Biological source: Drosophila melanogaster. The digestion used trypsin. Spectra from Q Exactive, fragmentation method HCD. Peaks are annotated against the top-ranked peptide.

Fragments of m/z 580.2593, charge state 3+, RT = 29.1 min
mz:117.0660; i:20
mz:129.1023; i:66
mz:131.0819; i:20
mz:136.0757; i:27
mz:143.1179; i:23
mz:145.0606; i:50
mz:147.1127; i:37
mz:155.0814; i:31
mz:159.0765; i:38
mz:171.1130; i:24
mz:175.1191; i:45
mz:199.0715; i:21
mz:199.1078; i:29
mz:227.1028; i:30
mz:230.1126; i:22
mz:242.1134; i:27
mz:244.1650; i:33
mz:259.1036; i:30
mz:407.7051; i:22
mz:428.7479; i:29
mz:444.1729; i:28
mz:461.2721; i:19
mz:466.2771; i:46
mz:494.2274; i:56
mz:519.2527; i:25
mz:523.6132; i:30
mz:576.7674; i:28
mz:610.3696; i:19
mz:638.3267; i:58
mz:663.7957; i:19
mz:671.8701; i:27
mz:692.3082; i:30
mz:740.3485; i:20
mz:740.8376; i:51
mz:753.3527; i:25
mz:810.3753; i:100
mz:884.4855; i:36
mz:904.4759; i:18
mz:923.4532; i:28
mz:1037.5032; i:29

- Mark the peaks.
  y1 +R: 175.1191
y3 +KY: 466.2771
y5 +GD: 638.3267
y6 +D: 753.3527
y7 +G: 810.3753
y8 +L: 923.4532
y9 +N: 1037.5032
y9 2+: 519.2527
y10 2+ +N(+0.98): 576.7674
y12 2+ +SS: 663.7957
y13 2+ +G: 692.3082
y14 2+ +P: 740.8376
y14 3+: 494.2274
b2 +SG: 145.0606
b3 +N: 259.1036
a2: 117.0660
internal LG-CO: 143.1179
internal PG: 155.0814
internal LG: 171.1130
internal PGS: 242.1134
internal PGSSN(+0.98): 444.1729
immonium Y: 136.0757

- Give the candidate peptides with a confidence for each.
  #1 SGNPGSSN(+0.98)NLGDGDKYR	good, 95%